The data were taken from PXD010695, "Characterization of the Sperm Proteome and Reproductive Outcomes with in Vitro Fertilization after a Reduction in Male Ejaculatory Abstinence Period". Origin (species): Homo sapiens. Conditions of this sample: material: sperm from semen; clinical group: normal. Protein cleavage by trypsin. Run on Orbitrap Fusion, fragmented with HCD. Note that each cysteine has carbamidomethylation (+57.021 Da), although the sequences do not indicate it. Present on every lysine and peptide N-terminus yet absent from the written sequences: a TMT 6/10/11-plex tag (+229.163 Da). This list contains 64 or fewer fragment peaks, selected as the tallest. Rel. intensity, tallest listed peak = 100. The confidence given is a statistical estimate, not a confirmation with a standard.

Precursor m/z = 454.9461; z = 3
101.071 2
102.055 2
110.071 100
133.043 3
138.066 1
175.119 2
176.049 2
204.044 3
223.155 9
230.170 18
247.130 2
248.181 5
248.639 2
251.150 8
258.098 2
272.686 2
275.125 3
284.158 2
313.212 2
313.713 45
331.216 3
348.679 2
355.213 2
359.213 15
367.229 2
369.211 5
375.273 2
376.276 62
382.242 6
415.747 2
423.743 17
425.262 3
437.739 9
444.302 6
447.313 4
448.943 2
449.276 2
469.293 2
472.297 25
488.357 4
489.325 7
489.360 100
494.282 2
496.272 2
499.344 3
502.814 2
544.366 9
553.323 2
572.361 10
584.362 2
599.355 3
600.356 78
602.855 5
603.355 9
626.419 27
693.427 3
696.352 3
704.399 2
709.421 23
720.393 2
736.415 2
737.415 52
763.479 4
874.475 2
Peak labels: 101.071 -> imm(Q), 102.055 -> imm(E), 110.071 -> imm(H), 223.155 -> internal HL-CO, 230.170 -> tag ion, 247.130 -> internal HH-CO, 251.150 -> internal HL, 275.125 -> internal HH, 313.713 -> y3 2+, 331.216 -> a1, 359.213 -> b1, 369.211 -> b4 2+, 376.276 -> y1, 382.242 -> y4 2+, 437.739 -> b5 2+, 444.302 -> a2, 448.943 -> precursor-H2O 3+, 449.276 -> precursor-H2O 3+ isotope, 472.297 -> b2, 489.360 -> y2, 494.282 -> b6 2+, 502.814 -> y6 2+, 572.361 -> a3, 600.356 -> b3, 626.419 -> y3, 709.421 -> a4, 720.393 -> b4-NH3, 737.415 -> b4, 763.479 -> y4, 874.475 -> b5
Proposed sequence: EIQHHLK (confidence 0.90); else ELQHHLK (confidence 0.05)
I/L variants: identical fragment masses.
Mods: only the fixed ones | Chemical formula: C56[13C]8H105N15[15N]2O15 | Explained intensity: 84% | Backbone bonds with an ion: 6 of 6 | Precursor neutral mass: 1361.816 Da | Order not fixed by the main ion series: none